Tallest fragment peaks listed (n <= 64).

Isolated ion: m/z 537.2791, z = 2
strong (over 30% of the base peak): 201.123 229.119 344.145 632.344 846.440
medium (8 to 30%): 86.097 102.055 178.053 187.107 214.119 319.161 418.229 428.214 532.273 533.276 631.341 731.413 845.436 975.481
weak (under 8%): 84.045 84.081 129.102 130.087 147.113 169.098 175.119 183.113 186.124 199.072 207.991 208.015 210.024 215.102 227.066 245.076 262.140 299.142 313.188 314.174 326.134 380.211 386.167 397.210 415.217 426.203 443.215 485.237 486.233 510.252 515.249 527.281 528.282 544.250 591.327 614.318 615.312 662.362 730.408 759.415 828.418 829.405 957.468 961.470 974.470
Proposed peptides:
- VEDVVNVGDK [very strong, 99%]
PTMs: none
Monoisotopic mass: 1072.5401 Da
Share of listed intensity explained: 60%
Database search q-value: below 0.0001
Taxon: Amycolatopsis mediterranei
Stretches of unproven order: V1-E2
Ions assigned: 147.113: y1 | 262.140: y2 | 319.161: y3 | 418.229: y4 | 532.273: y5 | 631.341: y6 | 730.408: y7 | 845.436: y8 | 229.119: b2 | 344.145: b3 | 443.215: b4 | 129.102: y1-H2O | 130.087: y1-NH3 | 515.249: y5-NH3 | 614.318: y6-NH3 | 828.418: y8-NH3 | 326.134: b3-H2O | 201.123: a2 | 415.217: a4 | 186.124: internal VN-CO | 187.107: internal DV-CO | 214.119: internal VN | 215.102: internal DV | 227.066: internal ED-H2O | 245.076: internal ED | 313.188: internal VVN | 314.174: internal DVV | 386.167: internal NVGD | 428.214: internal DVVN | 84.045: imm. E-H2O | 84.081: imm. K-NH3 | 102.055: imm. E

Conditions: Source organism: Amycolatopsis mediterranei S699. Protein cleavage by trypsin. Instrument for these spectra: Q Exactive.